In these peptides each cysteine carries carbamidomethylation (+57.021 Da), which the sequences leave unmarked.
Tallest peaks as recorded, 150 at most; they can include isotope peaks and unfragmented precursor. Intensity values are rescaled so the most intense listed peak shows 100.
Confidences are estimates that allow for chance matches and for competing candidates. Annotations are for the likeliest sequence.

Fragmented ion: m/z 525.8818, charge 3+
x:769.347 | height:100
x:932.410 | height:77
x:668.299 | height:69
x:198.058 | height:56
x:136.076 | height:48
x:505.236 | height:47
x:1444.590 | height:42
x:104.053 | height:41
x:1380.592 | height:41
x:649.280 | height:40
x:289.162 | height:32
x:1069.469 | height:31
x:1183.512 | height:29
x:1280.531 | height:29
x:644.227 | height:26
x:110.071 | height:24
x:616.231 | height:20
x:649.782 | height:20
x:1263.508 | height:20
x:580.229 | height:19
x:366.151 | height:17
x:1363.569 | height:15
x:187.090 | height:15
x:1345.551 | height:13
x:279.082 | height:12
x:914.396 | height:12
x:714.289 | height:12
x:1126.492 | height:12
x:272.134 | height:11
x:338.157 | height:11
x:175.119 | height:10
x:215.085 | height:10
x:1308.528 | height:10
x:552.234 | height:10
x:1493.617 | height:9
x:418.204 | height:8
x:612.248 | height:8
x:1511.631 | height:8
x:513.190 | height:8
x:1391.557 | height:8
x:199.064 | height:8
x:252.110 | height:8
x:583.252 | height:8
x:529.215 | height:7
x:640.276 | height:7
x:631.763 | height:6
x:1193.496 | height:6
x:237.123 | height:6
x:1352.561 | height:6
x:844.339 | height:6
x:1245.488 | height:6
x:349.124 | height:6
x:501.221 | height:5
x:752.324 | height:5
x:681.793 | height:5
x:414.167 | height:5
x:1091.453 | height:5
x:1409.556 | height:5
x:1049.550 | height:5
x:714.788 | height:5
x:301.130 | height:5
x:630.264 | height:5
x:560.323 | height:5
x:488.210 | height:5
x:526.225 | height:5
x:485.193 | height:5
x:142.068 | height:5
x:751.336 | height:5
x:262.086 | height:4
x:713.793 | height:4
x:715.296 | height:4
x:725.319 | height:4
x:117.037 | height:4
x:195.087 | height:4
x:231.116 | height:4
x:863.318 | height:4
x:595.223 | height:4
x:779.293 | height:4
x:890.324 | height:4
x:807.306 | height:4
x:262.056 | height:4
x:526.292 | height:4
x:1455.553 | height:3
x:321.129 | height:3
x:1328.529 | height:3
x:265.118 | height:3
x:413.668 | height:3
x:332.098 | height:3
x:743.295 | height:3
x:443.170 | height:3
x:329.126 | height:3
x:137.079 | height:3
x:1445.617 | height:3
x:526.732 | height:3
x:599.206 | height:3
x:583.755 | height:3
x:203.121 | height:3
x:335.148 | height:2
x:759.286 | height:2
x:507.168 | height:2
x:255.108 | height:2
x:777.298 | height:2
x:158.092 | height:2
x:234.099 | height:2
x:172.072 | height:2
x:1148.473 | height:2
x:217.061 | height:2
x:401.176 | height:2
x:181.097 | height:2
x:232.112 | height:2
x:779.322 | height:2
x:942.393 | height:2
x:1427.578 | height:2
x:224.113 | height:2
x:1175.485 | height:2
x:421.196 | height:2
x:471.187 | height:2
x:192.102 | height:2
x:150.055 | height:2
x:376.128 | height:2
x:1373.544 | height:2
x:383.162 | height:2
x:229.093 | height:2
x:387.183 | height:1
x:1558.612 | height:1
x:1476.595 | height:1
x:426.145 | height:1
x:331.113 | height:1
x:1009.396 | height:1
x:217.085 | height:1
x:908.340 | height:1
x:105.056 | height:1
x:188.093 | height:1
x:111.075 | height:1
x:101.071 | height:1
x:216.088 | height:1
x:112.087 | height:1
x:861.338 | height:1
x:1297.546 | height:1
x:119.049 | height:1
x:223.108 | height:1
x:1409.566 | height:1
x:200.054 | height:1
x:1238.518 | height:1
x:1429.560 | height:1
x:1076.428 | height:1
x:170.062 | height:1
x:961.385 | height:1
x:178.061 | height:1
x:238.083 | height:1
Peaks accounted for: 104.053 (imm. M) | 105.056 (imm. M isotope) | 110.071 (imm. H) | 111.075 (imm. H isotope) | 112.087 (imm. R-NH3) | 136.076 (imm. Y) | 137.079 (imm. Y isotope) | 158.092 (y1-NH3) | 172.072 (internal NG) | 175.119 (y1) | 195.087 (internal GH) | 215.085 (b2-CH4SO) | 216.088 (b2-CH4SO isotope) | 229.093 (internal NGG) | 237.123 (internal YT-CO) | 252.110 (internal GGH) | 262.086 (internal M[Oxidation]N) | 265.118 (internal YT) | 272.134 (y2-NH3) | 279.082 (b2) | 289.162 (y2) | 301.130 (internal HY) | 329.126 (b3-CH4SO) | 366.151 (internal NGGH) | 376.128 (internal M[Oxidation]NGG) | 401.176 (y3-NH3) | 418.204 (y3) | 443.170 (b5-CH4SO) | 488.210 (y4-NH3) | 505.236 (y4) | 507.168 (b5) | 580.229 (b6-CH4SO) | 583.252 (y10-H2O++) | 583.755 (y10-H2O++ isotope) | 616.231 (a6) | 640.276 (y11-H2O++) | 644.227 (b6) | 649.280 (y11++) | 649.782 (y11++ isotope) | 668.299 (y5) | 713.793 (y12-H2O++) | 714.289 (y12-NH3++) | 714.788 (y12-NH3++ isotope) | 715.296 (y12-NH3++ 2nd isotope) | 743.295 (b7-CH4SO) | 751.336 (y6-H2O) | 752.324 (y6-NH3) | 769.347 (y6) | 844.339 (b8-CH4SO) | 890.324 (b8-H2O) | 908.340 (b8) | 914.396 (y7-H2O) | 932.410 (y7) | 1069.469 (y8) | 1126.492 (y9) | 1183.512 (y10) | 1280.531 (y11-NH3) | 1297.546 (y11) | 1380.592 (y12-CH4SO) | 1444.590 (y12)
Call: MM[Oxidation]NGGHYTYSENR, probability 55%; else M[Oxidation]MNGGHYTYSENR, probability 40%

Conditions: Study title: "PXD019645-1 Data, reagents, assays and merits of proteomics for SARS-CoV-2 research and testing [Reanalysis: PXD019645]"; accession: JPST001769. Enzymatic digestion was performed using trypsin. Data acquired on Orbitrap Fusion Lumos.